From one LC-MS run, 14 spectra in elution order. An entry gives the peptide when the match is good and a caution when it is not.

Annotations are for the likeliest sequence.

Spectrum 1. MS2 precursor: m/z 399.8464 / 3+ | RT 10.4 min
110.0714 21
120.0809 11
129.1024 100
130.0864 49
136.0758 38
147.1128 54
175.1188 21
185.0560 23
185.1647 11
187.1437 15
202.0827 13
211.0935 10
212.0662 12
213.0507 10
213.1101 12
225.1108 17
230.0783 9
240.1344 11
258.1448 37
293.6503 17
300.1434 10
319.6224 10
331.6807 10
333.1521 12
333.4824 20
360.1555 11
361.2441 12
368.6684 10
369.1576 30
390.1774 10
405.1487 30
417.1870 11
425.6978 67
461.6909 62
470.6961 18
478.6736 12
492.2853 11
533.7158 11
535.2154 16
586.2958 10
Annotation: no assignments
Assignment: unassigned

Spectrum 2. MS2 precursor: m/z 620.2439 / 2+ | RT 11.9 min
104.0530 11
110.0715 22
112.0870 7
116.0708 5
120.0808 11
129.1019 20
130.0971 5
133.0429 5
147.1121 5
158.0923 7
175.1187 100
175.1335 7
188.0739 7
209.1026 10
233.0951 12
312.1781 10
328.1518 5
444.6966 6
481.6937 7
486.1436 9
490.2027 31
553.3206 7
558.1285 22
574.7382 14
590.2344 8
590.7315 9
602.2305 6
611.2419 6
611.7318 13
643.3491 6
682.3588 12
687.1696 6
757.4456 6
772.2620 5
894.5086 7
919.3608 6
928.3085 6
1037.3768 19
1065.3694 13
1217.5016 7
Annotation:
y1: 175.1187
y2: 312.1781
y4: 553.3206
y5: 682.3588
b4: 558.1285
b5: 687.1696
b7: 928.3085
b8: 1065.3694
y1-NH3: 158.0923
a8: 1037.3768
prec-H2O++: 611.2419
prec-NH3++: 611.7318
imm M: 104.0530
imm H: 110.0715
imm R-NH3: 112.0870
imm C(cam): 133.0429
Assignment: MEC[Carbamidomethyl]DEIQHR and a sodium ion in place of a proton (+21.982 Da), position not fixed by the fragments
Chance of being right: 90%
From protein: Leucine-rich repeat-containing protein DDB_G0290503 isoform X1 (LOC106569441, A0ABM3CUI0); Protein positions: 2053-2061

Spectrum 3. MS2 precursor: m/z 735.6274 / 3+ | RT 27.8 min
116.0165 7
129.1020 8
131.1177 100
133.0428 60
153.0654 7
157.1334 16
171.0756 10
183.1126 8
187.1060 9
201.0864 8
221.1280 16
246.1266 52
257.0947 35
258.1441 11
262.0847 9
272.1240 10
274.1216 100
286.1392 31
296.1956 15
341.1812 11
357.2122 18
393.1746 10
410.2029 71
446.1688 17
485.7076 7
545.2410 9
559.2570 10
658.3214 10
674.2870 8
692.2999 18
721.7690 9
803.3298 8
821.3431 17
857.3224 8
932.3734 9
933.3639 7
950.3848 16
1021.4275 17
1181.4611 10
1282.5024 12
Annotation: no assignments
Assignment: unidentified

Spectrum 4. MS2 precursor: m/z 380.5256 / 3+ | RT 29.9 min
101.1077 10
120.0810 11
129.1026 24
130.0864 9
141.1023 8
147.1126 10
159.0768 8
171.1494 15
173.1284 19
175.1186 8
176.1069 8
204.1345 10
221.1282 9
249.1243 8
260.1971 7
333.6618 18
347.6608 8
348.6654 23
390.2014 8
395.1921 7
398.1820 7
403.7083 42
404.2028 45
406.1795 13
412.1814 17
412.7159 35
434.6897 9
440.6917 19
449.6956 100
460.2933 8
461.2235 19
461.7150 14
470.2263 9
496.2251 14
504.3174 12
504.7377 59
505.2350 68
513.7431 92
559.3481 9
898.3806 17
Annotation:
y1: 147.1126
y2: 204.1345
y7++: 412.7159
y8++: 470.2263
y9++: 513.7431
y1-H2O: 129.1026
y1-NH3: 130.0864
y6-NH3++: 347.6608
y7-H2O++: 403.7083
y7-NH3++: 404.2028
y8-H2O++: 461.2235
y8-NH3++: 461.7150
y9-H2O++: 504.7377
y9-NH3++: 505.2350
a2: 173.1284
imm K: 101.1077
Assignment: LSDLQLVEGK plus a calcium ion in place of two protons (+37.947 Da), site not determined
Chance of being right: 90%

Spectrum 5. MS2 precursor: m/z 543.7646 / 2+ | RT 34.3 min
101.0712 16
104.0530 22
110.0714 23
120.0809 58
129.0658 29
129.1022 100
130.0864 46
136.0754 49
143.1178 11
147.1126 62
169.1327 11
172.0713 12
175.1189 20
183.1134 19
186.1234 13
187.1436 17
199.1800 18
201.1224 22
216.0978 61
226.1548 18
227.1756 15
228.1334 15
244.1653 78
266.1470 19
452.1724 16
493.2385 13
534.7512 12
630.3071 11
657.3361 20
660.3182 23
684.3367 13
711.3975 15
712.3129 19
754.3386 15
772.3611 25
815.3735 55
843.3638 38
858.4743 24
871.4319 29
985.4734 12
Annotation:
y1: 147.1126
y2: 244.1653
y6: 772.3611
y7: 871.4319
y8: 985.4734
y8++: 493.2385
b2: 216.0978
b4: 452.1724
b6: 712.3129
b7: 843.3638
y1-H2O: 129.1022
y1-NH3: 130.0864
y2-H2O: 226.1548
y6-H2O: 754.3386
a7: 815.3735
prec-H2O++: 534.7512
imm M: 104.0530
imm F: 120.0809
Assignment: TNVDIFMPK with a sodium ion in place of a proton (+21.982 Da) (unlocalised)
Chance of being right: 90%
From protein: Alpha-1-antitrypsin homolog (LOC106608112, A0A1S3SAE4); Protein positions: 314-322

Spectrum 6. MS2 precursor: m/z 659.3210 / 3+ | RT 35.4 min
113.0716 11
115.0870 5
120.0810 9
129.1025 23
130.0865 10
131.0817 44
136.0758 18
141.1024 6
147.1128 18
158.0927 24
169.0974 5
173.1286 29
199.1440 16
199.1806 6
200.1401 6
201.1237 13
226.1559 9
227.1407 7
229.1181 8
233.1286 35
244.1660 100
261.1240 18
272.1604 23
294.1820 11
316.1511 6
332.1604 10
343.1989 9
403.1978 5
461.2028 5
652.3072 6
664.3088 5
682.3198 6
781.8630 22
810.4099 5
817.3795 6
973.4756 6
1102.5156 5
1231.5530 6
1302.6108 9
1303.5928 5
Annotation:
y1: 147.1128
y2: 294.1820
y5: 682.3198
y6: 810.4099
y7: 973.4756
y8: 1102.5156
y9: 1231.5530
y10: 1302.6108
y12++: 781.8630
y13++: 817.3795
b2: 272.1604
b3: 343.1989
y1-H2O: 129.1025
y1-NH3: 130.0865
y5-H2O: 664.3088
a1: 131.0817
a2: 244.1660
internal AP-CO: 141.1024
internal AP: 169.0974
internal PY-CO: 233.1286
internal PY: 261.1240
internal APY: 332.1604
internal AAPY: 403.1978
internal PYAE: 461.2028
imm F: 120.0810
imm Y: 136.0758
Assignment: [Carbamidomethyl]-TLAAPYAEEYKEQMFK
Chance of being right: 70%
Other possibilities: something else [30%]

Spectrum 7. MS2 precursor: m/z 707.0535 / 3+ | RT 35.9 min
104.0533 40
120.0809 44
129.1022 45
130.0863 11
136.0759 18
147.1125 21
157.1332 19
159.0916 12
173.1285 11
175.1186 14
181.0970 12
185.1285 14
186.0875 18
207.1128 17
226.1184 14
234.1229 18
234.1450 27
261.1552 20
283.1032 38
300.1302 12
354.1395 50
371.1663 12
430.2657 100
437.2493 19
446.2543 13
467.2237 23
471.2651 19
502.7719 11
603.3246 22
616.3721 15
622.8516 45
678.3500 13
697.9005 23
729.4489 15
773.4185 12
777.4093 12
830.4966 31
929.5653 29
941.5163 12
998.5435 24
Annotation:
y1: 147.1125
y2: 261.1552
y5: 603.3246
y7: 773.4185
y9: 941.5163
y9++: 471.2651
y10: 998.5435
y1-H2O: 129.1022
y1-NH3: 130.0863
b9-H2O++: 502.7719
internal GPA: 226.1184
imm M: 104.0533
imm W: 159.0916
Assignment: MPGSLK[Carbamidomethyl]HITVGPAGIWGVNK
Chance of being right: 15%
Other possibilities: MPGSLKH[Carbamidomethyl]ITVGPAGIWGVNK [10%]; [Carbamidomethyl]-MPGSLKHITVGPAGIWGVNK [10%]; something else [65%]
Positional isomers that this scan does not fully resolve.

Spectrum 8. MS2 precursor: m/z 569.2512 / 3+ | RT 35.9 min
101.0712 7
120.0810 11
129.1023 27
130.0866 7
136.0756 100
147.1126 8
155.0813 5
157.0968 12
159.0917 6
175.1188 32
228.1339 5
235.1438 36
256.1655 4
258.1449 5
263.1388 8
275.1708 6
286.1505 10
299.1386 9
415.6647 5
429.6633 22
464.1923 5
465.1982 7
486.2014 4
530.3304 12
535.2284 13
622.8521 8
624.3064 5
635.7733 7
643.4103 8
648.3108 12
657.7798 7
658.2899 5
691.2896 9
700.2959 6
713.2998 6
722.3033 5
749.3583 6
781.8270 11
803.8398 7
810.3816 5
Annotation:
y1: 175.1188
y3: 464.1923
y4: 535.2284
y5: 648.3108
y6: 749.3583
y11++: 657.7798
y12++: 722.3033
y13++: 803.8398
b2: 263.1388
y2-H2O: 286.1505
y12-H2O++: 713.2998
a2: 235.1438
imm Y: 136.0756
Assignment: VYEIGEEVTLAC[Carbamidomethyl]ER, carrying a calcium ion in place of two protons (+37.947 Da) at an undetermined site
Chance of being right: 90%
From protein: Beta-2-glycoprotein 1 (LOC106585643, A0A1S3PIP9); Protein positions: 42-55

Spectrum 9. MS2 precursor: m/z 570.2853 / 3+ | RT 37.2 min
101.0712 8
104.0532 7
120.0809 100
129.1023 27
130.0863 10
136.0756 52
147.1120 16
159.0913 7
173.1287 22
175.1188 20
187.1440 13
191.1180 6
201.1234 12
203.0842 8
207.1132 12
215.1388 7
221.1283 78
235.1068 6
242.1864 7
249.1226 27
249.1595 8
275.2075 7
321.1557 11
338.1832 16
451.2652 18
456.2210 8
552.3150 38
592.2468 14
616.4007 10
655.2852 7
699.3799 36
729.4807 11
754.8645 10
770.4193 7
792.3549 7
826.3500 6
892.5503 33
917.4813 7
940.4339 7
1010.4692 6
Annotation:
y1: 175.1188
y2: 338.1832
y3: 451.2652
y4: 552.3150
y5: 699.3799
y6: 770.4193
y7: 917.4813
y12++: 754.8645
b2: 201.1234
b7: 792.3549
b9: 1010.4692
y2-NH3: 321.1557
a2: 173.1287
internal TL-CO: 187.1440
internal TL: 215.1388
internal FT-CO: 221.1283
internal FT: 249.1226
internal PH[Carbamidomethyl]NAD: 592.2468
imm F: 120.0809
imm Y: 136.0756
Assignment: LSPH[Carbamidomethyl]NADFAFTLYR
Chance of being right: 65%
Other possibilities: something else [35%]

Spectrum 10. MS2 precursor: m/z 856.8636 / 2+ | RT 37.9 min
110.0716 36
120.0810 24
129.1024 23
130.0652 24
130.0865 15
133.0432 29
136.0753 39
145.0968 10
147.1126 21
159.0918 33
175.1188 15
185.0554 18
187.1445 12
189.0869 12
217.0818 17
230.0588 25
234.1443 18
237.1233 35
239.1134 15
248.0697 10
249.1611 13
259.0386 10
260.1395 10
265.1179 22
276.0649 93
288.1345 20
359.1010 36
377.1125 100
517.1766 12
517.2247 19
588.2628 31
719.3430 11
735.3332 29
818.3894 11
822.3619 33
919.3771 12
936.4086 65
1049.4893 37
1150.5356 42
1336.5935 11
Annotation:
y1: 147.1126
y2: 234.1443
y5: 517.2247
y6: 588.2628
y7: 735.3332
y8: 822.3619
y9: 936.4086
y10: 1049.4893
y11: 1150.5356
b2: 276.0649
b3: 377.1125
y1-H2O: 129.1024
y1-NH3: 130.0865
y9-NH3: 919.3771
b3-H2O: 359.1010
a1: 133.0432
a2: 248.0697
internal DT-CO: 189.0869
internal DT: 217.0818
internal TW-CO: 260.1395
internal TW: 288.1345
imm F: 120.0810
imm W: 159.0918
Assignment: C[Carbamidomethyl]DTWTINSFAD[Dehydrated]GESK
Chance of being right: 70%
Other possibilities: C[Carbamidomethyl]DTWTINSFADGE[Dehydrated]SK [15%]; something else [15%]
Positional isomers that this scan does not fully resolve.

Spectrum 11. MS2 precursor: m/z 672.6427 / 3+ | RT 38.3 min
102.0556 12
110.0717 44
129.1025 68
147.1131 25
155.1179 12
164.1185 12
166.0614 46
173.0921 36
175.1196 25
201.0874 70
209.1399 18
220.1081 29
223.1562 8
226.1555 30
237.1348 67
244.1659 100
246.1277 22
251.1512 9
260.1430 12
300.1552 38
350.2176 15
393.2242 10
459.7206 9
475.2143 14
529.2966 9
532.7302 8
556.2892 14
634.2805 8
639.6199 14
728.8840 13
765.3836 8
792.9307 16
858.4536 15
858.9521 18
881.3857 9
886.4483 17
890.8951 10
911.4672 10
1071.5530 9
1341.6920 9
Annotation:
y1: 175.1196
y3: 393.2242
y4: 556.2892
y8: 911.4672
y9++: 532.7302
y17+++: 639.6199
b2: 237.1348
b3: 350.2176
y16-H2O++: 881.3857
a2: 209.1399
internal LDA: 300.1552
imm H: 110.0717
Assignment: VHLDAITSDDAGNIYAFR plus a calcium ion in place of two protons (+37.947 Da), site not determined
Chance of being right: 40%
Other possibilities: something else [60%]

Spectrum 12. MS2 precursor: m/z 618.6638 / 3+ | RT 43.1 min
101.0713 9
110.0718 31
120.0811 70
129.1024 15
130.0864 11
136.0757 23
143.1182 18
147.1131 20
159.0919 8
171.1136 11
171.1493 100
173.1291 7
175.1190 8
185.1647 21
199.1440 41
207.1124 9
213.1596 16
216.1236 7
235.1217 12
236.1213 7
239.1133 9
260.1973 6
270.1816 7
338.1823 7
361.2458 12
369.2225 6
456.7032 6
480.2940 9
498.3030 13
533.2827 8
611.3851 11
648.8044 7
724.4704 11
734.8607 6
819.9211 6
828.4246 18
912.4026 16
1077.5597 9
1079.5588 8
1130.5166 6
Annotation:
y1: 147.1131
y2: 260.1973
y3: 361.2458
y4: 498.3030
y5: 611.3851
y6: 724.4704
y14++: 828.4246
b2: 199.1440
b3: 270.1816
b8: 912.4026
b10: 1130.5166
y1-H2O: 129.1024
y1-NH3: 130.0864
y4-H2O: 480.2940
y12-NH3++: 734.8607
y14-NH3++: 819.9211
a2: 171.1493
internal VA-CO: 143.1182
internal VA: 171.1136
internal HT: 239.1133
imm Q: 101.0713
imm H: 110.0718
imm F: 120.0811
imm Y: 136.0757
Assignment: VVAVQYDDFALIHTIK with a sodium ion in place of a proton (+21.982 Da) (unlocalised)
Chance of being right: 90%

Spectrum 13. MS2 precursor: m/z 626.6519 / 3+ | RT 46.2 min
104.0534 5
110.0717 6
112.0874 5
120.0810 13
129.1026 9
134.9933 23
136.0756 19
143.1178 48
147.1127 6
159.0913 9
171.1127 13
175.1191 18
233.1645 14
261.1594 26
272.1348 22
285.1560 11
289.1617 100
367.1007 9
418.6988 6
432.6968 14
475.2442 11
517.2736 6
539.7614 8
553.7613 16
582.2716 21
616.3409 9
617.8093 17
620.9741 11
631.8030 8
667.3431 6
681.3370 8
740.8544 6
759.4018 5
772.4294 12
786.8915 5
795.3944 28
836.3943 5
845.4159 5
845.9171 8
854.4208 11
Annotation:
y1: 175.1191
y2: 289.1617
y4: 517.2736
y5: 616.3409
y7: 772.4294
y13++: 740.8544
y15++: 854.4208
b2: 171.1127
b3: 285.1560
y2-NH3: 272.1348
y15-H2O++: 845.4159
a2: 143.1178
prec-NH3+++: 620.9741
imm R-NH3: 112.0874
y15-H2O++ M+1: 845.9171
Assignment: GINILNSNLEGVVIDNR plus a calcium ion in place of two protons (+37.947 Da), site not determined
Chance of being right: 90%
From protein: Complement component C8 beta chain (c8b, A0A1S3R506); Protein positions: 829-845

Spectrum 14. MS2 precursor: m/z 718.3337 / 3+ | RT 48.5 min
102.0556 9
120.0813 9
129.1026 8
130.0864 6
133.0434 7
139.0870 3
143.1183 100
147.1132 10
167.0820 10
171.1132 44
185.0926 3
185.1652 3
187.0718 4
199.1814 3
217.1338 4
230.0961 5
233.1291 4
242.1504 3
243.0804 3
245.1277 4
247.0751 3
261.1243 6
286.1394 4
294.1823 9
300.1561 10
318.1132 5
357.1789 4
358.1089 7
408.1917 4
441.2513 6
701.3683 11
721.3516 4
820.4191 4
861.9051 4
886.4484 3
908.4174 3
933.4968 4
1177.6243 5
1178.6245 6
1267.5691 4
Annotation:
y1: 147.1132
y2: 294.1823
y3: 441.2513
y5: 701.3683
y15++: 861.9051
b2: 171.1132
b3: 300.1561
y1-H2O: 129.1026
y1-NH3: 130.0864
a2: 143.1183
internal DA: 187.0718
internal PY-CO: 233.1291
internal AVA: 242.1504
internal MD: 247.0751
internal PY: 261.1243
internal DAV: 286.1394
internal MDA: 318.1132
internal DAVA: 357.1789
internal PYF: 408.1917
imm E: 102.0556
imm F: 120.0813
Assignment: GLEMDAVAVTEEGQPYFFK, carrying a sodium ion in place of a proton (+21.982 Da) at an undetermined site
Chance of being right: 90%
From protein: Hemopexin (hpxa, A0A1S3PQV6); Protein positions: 54-72

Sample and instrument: The sample under study is from Salmo salar. The sample: material: blood serum. Proteins were cut into peptides with trypsin. Which instrument and fragmentation? Q Exactive and HCD.